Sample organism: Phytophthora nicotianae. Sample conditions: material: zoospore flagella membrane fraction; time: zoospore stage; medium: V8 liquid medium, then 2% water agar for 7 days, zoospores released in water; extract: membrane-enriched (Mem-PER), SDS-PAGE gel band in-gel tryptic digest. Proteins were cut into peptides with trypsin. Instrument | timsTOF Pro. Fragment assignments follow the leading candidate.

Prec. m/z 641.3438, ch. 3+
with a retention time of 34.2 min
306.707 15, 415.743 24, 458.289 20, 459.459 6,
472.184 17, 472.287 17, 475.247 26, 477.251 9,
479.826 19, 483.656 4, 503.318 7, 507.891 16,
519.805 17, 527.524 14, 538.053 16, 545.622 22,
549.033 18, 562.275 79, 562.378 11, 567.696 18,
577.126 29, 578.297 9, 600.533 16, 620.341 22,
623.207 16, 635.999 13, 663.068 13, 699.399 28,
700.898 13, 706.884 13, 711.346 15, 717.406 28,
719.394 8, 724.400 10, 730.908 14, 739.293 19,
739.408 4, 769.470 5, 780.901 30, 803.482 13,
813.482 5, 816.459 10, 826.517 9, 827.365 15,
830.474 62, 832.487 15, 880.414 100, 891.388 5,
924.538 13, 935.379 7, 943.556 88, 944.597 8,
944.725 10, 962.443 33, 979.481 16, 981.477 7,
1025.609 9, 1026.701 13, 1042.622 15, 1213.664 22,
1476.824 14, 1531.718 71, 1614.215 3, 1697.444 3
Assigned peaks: 475.25 (y4) | 562.28 (y5 +S) | 880.41 (y8 +NGF) | 979.48 (y9 +V) | 717.41 (b6) | 830.47 (b7 +I) | 415.74 (b7++) | 943.56 (b8 +L) | 472.29 (b8++) | 1042.62 (b9 +V) | 724.40 (b13++) | 962.44 (y9-NH3) | 699.40 (y13-H2O++) | 1025.61 (b9-NH3)
Plausible peptides:
1) TNKYPIILVNGFSGWGR - likely, 80%
Observed mass: 1921.010 Da